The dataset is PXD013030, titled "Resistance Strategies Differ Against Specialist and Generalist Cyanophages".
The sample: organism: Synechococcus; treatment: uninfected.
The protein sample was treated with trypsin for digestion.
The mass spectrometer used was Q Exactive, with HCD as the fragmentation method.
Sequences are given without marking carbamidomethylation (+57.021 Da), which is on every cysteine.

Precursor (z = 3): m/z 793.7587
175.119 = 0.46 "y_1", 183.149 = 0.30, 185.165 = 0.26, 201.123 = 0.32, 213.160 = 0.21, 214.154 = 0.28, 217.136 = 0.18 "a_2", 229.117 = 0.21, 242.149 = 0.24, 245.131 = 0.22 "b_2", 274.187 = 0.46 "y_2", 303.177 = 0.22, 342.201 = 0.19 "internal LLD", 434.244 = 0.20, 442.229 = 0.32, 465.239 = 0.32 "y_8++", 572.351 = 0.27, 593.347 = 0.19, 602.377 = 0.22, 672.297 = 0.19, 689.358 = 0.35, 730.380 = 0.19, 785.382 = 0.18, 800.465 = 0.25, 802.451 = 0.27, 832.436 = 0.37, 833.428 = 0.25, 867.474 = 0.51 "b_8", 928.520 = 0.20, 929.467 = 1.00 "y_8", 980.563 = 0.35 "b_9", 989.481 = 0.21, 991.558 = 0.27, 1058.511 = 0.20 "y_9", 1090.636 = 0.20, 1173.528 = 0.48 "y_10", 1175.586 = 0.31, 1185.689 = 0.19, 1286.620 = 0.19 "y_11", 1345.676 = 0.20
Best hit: MLIQAPNVLLLDEPTNDLDVR 0.90
Theoretical neutral mass: 2378.2515 Da | Mass error: +1.1 ppm | Explained intensity: 40% | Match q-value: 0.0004 | Observed mass: 2378.254 Da